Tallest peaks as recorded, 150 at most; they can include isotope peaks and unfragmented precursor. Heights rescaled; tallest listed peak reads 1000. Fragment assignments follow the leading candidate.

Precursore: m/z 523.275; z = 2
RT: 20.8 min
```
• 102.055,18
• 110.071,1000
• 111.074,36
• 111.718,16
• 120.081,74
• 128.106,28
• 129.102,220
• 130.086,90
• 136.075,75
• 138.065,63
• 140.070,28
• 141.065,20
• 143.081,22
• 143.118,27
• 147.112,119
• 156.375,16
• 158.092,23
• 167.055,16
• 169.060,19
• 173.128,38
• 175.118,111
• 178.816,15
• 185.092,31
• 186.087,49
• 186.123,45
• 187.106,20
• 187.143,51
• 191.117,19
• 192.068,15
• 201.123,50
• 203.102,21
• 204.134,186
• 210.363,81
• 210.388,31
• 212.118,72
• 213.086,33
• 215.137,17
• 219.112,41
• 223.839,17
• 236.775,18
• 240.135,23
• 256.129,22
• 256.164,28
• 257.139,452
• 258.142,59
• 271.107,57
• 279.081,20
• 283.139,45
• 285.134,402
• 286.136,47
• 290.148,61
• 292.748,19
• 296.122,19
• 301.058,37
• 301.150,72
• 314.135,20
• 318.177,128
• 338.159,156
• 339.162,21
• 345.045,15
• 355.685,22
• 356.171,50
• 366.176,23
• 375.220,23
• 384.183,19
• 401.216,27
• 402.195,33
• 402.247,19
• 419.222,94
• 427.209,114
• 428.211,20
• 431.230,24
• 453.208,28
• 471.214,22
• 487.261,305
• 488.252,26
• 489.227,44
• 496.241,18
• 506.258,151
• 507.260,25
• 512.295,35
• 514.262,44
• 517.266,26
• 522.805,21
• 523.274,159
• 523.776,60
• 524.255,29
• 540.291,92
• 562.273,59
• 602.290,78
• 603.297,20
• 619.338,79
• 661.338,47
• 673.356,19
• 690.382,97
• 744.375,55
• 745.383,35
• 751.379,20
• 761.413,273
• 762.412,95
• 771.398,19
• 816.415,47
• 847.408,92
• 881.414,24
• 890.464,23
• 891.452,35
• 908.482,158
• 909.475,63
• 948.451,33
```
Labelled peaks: y1 +K = 147.11, y2 +G = 204.13, y3 +N = 318.18, y4 +T = 419.22, y5 +S = 506.26, y6 +L = 619.34, y7 +A = 690.38, y8 +A = 761.41, y9 +F = 908.48, b2 +HF = 285.13, b3 +A = 356.17, b4 +A = 427.21, b5 +L = 540.29, y1-H2O = 129.10, y1-NH3 = 130.09, y2-H2O = 186.12, y2-NH3 = 187.11, y3-NH3 = 301.15, y4-H2O = 401.22, y4-NH3 = 402.20, y5-NH3 = 489.23, y7-NH3 = 673.36, y9-H2O = 890.46, y9-NH3 = 891.45, b3-H2O = 338.16, b7-H2O^2 = 355.69, a2 = 257.14, a5 = 512.30, parent^2 = 523.27, int(AA) = 143.08, int(LS-CO) = 173.13, int(FA-CO) = 191.12, int(LS) = 201.12, int(FA) = 219.11, int(AAL) = 256.16, int(FAA) = 290.15, immonium H = 110.07, immonium F = 120.08, immonium H+i = 111.07, a2+i = 258.14, b2+i = 286.14, b3-H2O+i = 339.16, b4+i = 428.21, y5+i = 507.26, parent^2+i = 523.78, y8+i = 762.41
Ranking:
* HFAALSTNGK | 99%
Calculated monoisotopic mass: 1044.5352 Da
Bond coverage: 9 of 9
Neutral mass: 1044.535 Da

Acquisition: Digested with trypsin. The mass spectrometer used for acquisition was Q Exactive HF.